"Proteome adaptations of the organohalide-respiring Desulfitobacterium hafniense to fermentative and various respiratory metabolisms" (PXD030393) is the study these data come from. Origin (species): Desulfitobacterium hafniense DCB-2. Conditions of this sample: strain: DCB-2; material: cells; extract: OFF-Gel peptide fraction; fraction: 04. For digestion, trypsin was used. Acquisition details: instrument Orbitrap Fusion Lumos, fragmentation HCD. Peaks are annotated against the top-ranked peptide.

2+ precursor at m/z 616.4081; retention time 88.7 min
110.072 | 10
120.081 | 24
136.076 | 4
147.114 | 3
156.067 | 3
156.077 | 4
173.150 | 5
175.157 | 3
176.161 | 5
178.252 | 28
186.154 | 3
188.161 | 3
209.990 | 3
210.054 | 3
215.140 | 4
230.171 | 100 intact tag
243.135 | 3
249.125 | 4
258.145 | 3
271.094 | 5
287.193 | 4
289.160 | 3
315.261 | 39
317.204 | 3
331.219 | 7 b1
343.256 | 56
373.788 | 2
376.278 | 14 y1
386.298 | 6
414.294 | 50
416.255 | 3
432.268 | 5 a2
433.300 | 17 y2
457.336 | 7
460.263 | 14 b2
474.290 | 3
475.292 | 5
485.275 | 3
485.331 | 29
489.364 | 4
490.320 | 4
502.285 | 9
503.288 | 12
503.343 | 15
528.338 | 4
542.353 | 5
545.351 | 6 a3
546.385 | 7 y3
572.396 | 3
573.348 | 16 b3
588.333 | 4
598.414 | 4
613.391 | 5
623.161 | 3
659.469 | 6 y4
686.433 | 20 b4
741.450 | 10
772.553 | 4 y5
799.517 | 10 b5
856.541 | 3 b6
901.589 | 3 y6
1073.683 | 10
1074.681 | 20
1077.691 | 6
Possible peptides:
* [+229.1629]-TELLIGK[+229.1629], 99%
Modifications: a TMT 6/10/11-plex tag on the N-terminus and a TMT 6/10/11-plex tag on K7; Elemental formula: C51[13C]8H104N10[15N]2O15; Precursor mass error: +5.1 ppm; Explained intensity: 34%; Cleavages seen: 6 of 6; Species: Desulfitobacterium hafniense; Precursor neutral mass: 1230.802 Da